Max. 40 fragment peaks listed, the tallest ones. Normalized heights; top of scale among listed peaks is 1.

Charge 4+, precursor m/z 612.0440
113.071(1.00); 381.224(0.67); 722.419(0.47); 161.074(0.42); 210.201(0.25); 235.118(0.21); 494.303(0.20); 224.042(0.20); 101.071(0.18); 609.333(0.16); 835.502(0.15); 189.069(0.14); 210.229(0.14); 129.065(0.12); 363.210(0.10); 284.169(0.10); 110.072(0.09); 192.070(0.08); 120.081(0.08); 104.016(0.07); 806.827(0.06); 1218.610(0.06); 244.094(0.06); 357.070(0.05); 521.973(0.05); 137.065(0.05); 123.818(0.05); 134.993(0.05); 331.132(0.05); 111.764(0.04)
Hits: {"GMM[+15.9949]TTVHSYTNDQQILDLPHK": "85%", "anything else": "15%"}
Mods: oxidation on M3
Calculated monoisotopic mass: 2444.1464 Da
Intensity explained: 55%
Bond coverage: 7 of 20
Protein: Glyceraldehyde-3-phosphate dehydrogenase 1 (gapA, P09124)
Location: 173-193
Protein's organism: Bacillus subtilis
Peak labels:
- y2, 284.169
- y3, 381.224
- y4, 494.303
- y5, 609.333
- y6, 722.419
- y7, 835.502
- b2, 189.069
- y3-H2O, 363.210
- a2, 161.074
- internal PH, 235.118
- internal DQ, 244.094
- imm Q, 101.071
- imm H, 110.072

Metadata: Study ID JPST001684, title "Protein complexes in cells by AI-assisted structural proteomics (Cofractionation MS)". Taxonomy: Bacillus subtilis subsp. subtilis str. 168. Sample conditions: strain: 168. Proteolysis: trypsin. The peptides were measured on Q Exactive.